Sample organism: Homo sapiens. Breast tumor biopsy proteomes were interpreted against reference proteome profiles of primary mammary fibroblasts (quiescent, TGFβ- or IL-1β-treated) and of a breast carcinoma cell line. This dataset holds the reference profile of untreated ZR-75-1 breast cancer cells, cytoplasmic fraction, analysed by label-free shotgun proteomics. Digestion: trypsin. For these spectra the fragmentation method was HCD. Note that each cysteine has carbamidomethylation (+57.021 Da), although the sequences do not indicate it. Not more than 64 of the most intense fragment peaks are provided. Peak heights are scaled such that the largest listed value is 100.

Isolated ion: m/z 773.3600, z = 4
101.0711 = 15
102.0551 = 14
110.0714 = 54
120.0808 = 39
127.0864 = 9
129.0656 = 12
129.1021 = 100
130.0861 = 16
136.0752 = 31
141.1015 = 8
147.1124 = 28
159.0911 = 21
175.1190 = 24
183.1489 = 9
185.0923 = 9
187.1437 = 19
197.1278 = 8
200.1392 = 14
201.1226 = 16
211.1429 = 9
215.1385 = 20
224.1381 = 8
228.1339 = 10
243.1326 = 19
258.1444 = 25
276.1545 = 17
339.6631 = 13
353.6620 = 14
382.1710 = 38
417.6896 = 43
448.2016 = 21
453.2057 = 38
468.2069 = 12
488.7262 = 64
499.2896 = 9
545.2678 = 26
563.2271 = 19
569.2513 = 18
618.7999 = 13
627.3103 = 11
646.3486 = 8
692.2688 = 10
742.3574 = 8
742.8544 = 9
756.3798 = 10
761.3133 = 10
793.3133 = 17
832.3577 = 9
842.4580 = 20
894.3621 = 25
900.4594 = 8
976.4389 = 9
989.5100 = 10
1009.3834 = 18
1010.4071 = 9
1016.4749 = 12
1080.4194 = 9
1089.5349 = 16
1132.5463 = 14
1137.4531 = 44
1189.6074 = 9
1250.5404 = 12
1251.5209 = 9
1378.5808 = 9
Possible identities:
* (+42.01)-M(+15.99)APSETHGAAAIFKLEGALGADTTEDGDEK (highly likely, 90%)
PTMs: acetylation on the N-terminus and oxidation on M1
Calculated mass: 3089.4135 Da
Backbone bonds with an ion: 12 of 29
Species: Homo sapiens
Neutral mass: 3089.411 Da
Residues whose order the peaks leave open: M1-E16, G17-A18, G27-D28
Annotation:
147.1124	y1 +K
276.1545	y2 +E
448.2016	y4 +GD
563.2271	y5 +D
692.2688	y6 +E
793.3133	y7 +T
894.3621	y8 +T
1009.3834	y9 +D
1080.4194	y10 +A
1137.4531	y11 +G
1250.5404	y12 +L
1378.5808	y14 +GA
129.1021	y1-18
130.0861	y1-17
258.1444	y2-18
102.0551	immonium E
110.0714	immonium H
120.0808	immonium F